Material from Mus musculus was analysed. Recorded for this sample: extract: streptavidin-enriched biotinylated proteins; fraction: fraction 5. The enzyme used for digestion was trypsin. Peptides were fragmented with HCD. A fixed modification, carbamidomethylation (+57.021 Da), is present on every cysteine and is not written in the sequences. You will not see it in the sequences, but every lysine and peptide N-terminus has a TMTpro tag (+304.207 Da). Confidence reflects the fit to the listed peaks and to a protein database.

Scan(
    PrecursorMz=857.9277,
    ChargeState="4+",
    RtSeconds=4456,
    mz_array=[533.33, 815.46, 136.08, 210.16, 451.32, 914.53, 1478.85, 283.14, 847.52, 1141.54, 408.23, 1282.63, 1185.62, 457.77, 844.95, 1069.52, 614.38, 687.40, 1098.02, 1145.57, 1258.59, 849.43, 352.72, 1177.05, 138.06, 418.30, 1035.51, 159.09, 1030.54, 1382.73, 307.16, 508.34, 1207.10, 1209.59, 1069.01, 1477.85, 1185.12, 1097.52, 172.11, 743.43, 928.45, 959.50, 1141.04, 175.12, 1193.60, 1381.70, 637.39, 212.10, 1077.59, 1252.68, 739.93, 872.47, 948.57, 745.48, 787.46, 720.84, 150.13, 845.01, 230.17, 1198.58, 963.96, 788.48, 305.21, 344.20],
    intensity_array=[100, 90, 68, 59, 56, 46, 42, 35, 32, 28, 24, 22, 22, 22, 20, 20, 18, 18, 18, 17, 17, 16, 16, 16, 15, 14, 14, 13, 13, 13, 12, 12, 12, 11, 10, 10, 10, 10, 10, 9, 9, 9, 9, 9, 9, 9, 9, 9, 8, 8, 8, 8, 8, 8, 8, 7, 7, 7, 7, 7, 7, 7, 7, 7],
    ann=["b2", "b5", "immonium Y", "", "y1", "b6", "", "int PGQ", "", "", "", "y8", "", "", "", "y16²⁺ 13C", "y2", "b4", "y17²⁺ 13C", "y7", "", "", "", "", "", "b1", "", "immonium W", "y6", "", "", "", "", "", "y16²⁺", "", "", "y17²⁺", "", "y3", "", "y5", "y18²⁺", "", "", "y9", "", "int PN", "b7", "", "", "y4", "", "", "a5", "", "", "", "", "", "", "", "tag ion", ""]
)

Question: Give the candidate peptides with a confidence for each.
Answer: LDPGQVYASGPNAWDTAVHDASEEYK
Estimated confidence: secure, 99%
Alternative assignments: -

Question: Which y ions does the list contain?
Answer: y1, y2, y3, y4, y5, y6, y7, y8, y9, y16, y17 and y18.